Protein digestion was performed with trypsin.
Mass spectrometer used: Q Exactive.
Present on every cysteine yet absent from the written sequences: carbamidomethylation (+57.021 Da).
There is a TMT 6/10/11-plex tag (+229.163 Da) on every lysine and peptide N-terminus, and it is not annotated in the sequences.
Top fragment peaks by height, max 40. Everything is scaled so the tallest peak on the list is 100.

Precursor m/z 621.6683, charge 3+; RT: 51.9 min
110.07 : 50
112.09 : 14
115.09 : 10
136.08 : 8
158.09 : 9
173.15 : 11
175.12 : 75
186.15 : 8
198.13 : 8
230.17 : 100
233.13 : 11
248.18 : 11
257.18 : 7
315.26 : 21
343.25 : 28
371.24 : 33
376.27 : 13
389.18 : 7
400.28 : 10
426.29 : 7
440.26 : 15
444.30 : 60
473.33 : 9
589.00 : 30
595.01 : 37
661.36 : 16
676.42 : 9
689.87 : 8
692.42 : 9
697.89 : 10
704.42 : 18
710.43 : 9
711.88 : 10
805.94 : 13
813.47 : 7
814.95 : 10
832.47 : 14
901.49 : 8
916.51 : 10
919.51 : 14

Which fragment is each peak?
y1 at 175.12 | y3 at 371.24 | b1 at 343.25 | b2 at 444.30 | b4 at 704.42 | b5 at 832.47 | b6 at 919.51 | y1-NH3 at 158.09 | y4-H3PO4 at 440.26 | y11-H3PO4 2+ at 661.36 | y12-H3PO4 2+ at 711.88 | b2-H2O at 426.29 | b6-H2O at 901.49 | b10-H3PO4 2+ at 697.89 | a1 at 315.26 | a4 at 676.42 | p-H3PO4 3+ at 589.00 | int. PYQ at 389.18 | immonium H at 110.07 | immonium R-NH3 at 112.09 | immonium Y at 136.08 | whole tag at 230.17

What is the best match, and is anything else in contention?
{"ITPYQSHLRS[Phospho]PVR": "98%"}

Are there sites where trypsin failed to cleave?
Number missed: 1, directly after R9.

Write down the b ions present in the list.
b1, b2, b4, b5 and b6.